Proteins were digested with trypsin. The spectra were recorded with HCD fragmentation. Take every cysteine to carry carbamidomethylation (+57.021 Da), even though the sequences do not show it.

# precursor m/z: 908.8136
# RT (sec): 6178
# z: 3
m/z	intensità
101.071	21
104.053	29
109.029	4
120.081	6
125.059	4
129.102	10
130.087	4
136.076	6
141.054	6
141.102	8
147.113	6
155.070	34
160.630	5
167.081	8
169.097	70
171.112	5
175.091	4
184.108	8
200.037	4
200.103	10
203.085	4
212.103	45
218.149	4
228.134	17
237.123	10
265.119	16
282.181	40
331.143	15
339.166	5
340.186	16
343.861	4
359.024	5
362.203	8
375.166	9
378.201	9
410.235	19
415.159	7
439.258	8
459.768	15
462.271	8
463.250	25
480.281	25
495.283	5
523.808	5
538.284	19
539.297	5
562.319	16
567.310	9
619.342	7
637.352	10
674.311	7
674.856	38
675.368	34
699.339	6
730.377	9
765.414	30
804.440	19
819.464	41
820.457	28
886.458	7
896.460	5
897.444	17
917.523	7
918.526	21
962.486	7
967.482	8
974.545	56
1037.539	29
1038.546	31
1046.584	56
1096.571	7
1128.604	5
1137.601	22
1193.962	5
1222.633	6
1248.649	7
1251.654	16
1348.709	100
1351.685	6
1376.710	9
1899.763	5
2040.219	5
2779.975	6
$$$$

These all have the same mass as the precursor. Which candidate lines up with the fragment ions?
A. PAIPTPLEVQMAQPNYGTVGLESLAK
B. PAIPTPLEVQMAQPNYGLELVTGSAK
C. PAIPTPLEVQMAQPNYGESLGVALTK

Final answer: B, PAIPTPLEVQMAQPNYGLELVTGSAK.

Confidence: confident
Annotated peaks:
- y1, 147.113
- y2, 218.149
- y4, 362.203
- y5, 463.250
- y6, 562.319
- y8, 804.440
- y9, 917.523
- y10, 974.545
- y11, 1137.601
- y12, 1251.654
- y13, 1348.709
- y13++, 674.856
- b2, 169.097
- b3, 282.181
- b5, 480.281
- b8, 819.464
- b9, 918.526
- b10, 1046.584
- b12, 1248.649
- b13, 1376.710
- y1-H2O, 129.102
- y1-NH3, 130.087
- y14-NH3++, 730.377
- b5-H2O, 462.271
- a2, 141.102
- int(GL), 171.112
- int(MA-CO), 175.091
- int(PN-CO), 184.108
- int(AQ), 200.103
- int(MA), 203.085
- int(PN), 212.103
- int(VQ), 228.134
- int(QMA), 331.143
- int(PLE), 340.186
- int(PNY), 375.166
- int(PTPLE), 538.284
- int(PLEVQ), 567.310
- int(PTPLEV), 637.352
- int(PNYGLE), 674.311
- imm. Q, 101.071
- imm. M, 104.053
- imm. Y, 136.076